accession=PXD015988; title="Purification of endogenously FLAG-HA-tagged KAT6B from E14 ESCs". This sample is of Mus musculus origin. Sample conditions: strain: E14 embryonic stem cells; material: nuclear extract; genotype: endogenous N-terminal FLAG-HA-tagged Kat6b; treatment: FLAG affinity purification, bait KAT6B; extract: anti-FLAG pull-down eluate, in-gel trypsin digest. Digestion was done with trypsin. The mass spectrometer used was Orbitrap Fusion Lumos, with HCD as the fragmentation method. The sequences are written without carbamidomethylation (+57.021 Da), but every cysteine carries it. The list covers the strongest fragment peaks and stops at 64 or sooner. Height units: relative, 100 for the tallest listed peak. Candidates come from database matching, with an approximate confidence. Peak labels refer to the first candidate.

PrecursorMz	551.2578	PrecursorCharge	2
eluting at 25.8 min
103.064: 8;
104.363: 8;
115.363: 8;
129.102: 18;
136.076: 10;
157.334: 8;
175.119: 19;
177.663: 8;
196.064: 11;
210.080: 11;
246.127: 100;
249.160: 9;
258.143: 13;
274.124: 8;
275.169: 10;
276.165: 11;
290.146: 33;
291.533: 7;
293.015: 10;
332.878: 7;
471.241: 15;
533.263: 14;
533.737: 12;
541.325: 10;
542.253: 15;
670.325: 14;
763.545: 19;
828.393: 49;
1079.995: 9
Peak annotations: 175.12 = y1 +R, 276.17 = y2 +T, 533.26 = y4 +QE, 670.33 = y5 +H, 828.39 = y7 +GT, 471.24 = y8^2+ +L, 274.12 = b2 +CL, 246.13 = a2, 542.25 = precursor-H2O^2+
Candidate: CLGTHQETR (confident, 99%)
PTMs: only the fixed ones | Theoretical neutral mass: 1100.5033 Da | Error: -2.0 ppm | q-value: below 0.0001 | Protein: Zinc finger HIT domain-containing protein 1 (Znhit1, Q8R331) | Location: 140-148 | Taxon: Mus musculus | Precursor neutral mass: 1100.501 Da | Order not fixed by the main ion series: G3-T4, Q6-E7